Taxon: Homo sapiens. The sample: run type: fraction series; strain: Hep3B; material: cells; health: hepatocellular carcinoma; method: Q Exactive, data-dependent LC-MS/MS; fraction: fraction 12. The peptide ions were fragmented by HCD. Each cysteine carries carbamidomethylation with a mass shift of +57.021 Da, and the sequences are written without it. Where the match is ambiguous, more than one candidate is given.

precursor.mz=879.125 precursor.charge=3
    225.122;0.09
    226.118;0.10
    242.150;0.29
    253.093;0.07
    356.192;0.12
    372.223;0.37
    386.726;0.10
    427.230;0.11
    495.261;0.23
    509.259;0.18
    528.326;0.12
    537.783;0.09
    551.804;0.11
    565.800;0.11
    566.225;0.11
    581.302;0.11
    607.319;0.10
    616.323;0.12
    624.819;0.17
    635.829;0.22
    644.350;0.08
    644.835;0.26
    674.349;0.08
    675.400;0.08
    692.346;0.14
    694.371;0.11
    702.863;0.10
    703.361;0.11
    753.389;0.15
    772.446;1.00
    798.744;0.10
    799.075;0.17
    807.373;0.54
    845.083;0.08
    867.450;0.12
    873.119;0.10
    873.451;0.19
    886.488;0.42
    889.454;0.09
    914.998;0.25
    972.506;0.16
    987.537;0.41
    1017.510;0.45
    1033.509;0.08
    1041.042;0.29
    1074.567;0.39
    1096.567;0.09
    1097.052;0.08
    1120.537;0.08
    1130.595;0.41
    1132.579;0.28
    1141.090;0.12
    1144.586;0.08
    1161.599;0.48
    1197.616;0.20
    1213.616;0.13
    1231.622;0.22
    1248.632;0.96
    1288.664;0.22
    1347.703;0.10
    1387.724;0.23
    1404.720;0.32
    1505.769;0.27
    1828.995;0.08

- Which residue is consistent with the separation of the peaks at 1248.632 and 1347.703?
  Subtraction gives 99.071, which matches the residue mass of valine (V) (99.068).

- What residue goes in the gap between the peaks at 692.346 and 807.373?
  gap=115.027; residue=aspartate (D); residue mass=115.027

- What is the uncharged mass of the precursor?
  2634.353 Da, where the mass equals 3 times (m/z − 1.00728).

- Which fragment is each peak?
  - y3 +PQK, 372.223
- y4 +R, 528.326
- y6 +PF, 772.446
- y6++, 386.726
- y7 +N, 886.488
- y8 +T, 987.537
- y9 +S, 1074.567
- y9++, 537.783
- y10 +S, 1161.599
- y10++, 581.302
- y11 +S, 1248.632
- y11++, 624.819
- y12 +V, 1347.703
- y12++, 674.349
- y13 +G, 1404.720
- y13++, 702.863
- y14 +T, 1505.769
- y14++, 753.389
- y17 +PLL, 1828.995
- y17++, 914.998
- y18++ +D, 972.506
- y19++ +H, 1041.042
- y22++ +NAQ, 1197.616
- y22+++, 798.744
- b2 +LQ, 242.150
- b3 +N, 356.192
- b4 +A, 427.230
- b6 +QH, 692.346
- b7 +D, 807.373
- b9 +PL, 1017.510
- b9++, 509.259
- b10 +L, 1130.595
- b10++, 565.800
- b11++ +T, 616.323
- b12 +G, 1288.664
- b12++, 644.835
- b13 +V, 1387.724
- b13++, 694.371
- b21++, 1132.579
- y20-NH3++, 1096.567
- b2-NH3, 225.122
- b11-H2O++, 607.319
- b12-H2O++, 635.829
- precursor-H2O+++, 873.119
- precursor-NH3+++, 873.451
- internal-PQ, 226.118
- internal-HD, 253.093
- y13++ M+1, 703.361
- y22+++ M+1, 799.075

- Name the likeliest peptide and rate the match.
  LQNAQHDPLLTGVSSSTNPFRPQK
Confidence: confident, 99%
Next best: none close